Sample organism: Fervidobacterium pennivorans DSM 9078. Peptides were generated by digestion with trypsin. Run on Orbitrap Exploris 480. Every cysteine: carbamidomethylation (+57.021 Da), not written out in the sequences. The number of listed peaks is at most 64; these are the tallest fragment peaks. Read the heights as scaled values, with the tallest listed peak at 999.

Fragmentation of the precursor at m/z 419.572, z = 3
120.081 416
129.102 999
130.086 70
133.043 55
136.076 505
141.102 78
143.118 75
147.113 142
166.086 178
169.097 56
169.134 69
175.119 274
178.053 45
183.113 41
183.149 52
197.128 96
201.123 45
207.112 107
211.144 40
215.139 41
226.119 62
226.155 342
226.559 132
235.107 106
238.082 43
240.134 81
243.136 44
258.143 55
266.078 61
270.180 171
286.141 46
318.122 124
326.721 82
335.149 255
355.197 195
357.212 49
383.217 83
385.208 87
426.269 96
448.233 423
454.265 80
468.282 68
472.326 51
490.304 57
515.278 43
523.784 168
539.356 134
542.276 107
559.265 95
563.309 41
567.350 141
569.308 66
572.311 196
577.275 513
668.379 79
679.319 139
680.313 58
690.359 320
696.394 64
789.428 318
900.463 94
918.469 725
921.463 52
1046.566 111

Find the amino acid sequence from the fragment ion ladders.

Precursor m/z 419.572, charge 3+, neutral mass 1255.694 Da.

y series, reading in from the C-terminus, initial value water plus a proton (19.018):
y1 175.119: +156.101 = R
y2 335.149: +160.030 = C(+57.02)
y3 448.233: +113.084 = L/I
y4 577.275: +129.042 = E
y5 690.359: +113.084 = L/I
y6 789.428: +99.069 = V
y7 918.469: +129.041 = E
y8 1046.566: +128.097 = K
MH+ exceeds the last y ion by 210.14, corresponding to perhaps L/I + P (order unknown)

b ions: N-terminus first, starting mass one proton (1.007):
b2 211.144: +210.137 = perhaps L/I + P (order unknown)
b4 468.282: +257.138 = perhaps E + K, or R + T (order unknown)
b5 567.350: +99.068 = V

That gives {210.137}KEVLELCR; these steps do not settle the rest. L = Leu or Ile.

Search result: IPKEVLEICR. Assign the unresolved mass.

210.137 = IP (calculated 210.137)
The whole peptide comes to 1255.696 Da, against 1255.694 measured.

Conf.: almost certain
Fragment assignments: 175.119 [y(1)], 335.149 [y(2)], 448.233 [y(3)], 577.275 [y(4)], 690.359 [y(5)], 789.428 [y(6)], 918.469 [y(7)], 1046.566 [y(8)], 523.784 [y(8)(2+)], 572.311 [y(9)(2+)], 211.144 [b(2)], 468.282 [b(4)], 567.350 [b(5)], 318.122 [y(2)-17], 559.265 [y(4)-18], 900.463 [y(7)-18], 515.278 [y(8)-17(2+)], 563.309 [y(9)-18(2+)], 183.149 [a(2)], 539.356 [a(5)], 215.139 [int. LE-28], 226.155 [int. PK], 240.134 [int. KE-18], 243.136 [int. LE], 258.143 [int. KE], 355.197 [int. PKE], 357.212 [int. KEV], 454.265 [int. PKEV], 696.394 [int. PKEVLE], 133.043 [Imm-C(cam)]